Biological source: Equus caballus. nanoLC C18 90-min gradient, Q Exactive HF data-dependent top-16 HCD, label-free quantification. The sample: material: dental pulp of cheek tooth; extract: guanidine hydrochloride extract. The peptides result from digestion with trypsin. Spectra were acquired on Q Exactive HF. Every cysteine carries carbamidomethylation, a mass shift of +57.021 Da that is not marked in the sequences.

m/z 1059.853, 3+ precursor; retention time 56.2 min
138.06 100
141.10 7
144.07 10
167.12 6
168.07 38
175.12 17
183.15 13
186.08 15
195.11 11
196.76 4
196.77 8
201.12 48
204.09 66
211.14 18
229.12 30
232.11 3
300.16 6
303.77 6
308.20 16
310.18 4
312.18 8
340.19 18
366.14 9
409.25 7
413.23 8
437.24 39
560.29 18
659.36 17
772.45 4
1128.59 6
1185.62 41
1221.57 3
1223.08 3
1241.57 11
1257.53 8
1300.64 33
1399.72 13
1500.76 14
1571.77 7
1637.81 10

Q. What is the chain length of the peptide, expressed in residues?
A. Peptide length = 28 residues.

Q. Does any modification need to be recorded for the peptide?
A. The answer is no.

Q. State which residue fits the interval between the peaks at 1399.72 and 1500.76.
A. The distance between the peaks is 101.04, which fits the residue mass of threonine (T), 101.05.

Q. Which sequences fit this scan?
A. DLAPPLEPSESFQEHTVDGNNQIVFTHR (confidence 99%)

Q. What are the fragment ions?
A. y1 (175.12), a2 (201.12), b2 (229.12), b3 (300.16), int PPL (308.20), y2 (312.18), int PLE (340.19), y3 (413.23), int PPLE (437.24), y4 (560.29), y5 (659.36), y6 (772.45), y9 (1128.59), y10 (1185.62), y21++ (1221.57), y11 (1300.64), y12 (1399.72), y13 (1500.76), y14 (1637.81)

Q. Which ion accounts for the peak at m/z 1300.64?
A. You are looking at y11 at m/z 1300.64, which corresponds to the last 11 residues (DGNNQIVFTHR), charge 1+.

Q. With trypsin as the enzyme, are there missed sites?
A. None present.